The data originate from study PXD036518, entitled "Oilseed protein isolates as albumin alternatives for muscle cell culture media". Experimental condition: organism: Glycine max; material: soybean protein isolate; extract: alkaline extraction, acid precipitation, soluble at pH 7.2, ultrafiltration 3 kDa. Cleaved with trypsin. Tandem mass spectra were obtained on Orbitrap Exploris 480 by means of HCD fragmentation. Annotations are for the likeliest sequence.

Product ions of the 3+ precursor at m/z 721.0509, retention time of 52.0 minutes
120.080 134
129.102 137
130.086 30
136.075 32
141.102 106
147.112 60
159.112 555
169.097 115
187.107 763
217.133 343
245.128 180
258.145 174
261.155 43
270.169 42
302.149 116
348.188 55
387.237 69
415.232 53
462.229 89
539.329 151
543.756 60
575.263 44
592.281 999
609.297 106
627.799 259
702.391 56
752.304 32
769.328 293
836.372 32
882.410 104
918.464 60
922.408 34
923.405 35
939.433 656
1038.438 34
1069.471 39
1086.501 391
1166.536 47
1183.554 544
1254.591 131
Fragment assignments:
539.329: y5
270.169: y5 2+
702.391: y6
918.464: y8
120.080: immonium F
136.075: immonium Y
Shortlist:
1) IPTKPMVVETFSEYPPLGR, probability 50%
2) anything else, probability 50%
Precursor neutral mass: 2160.131 Da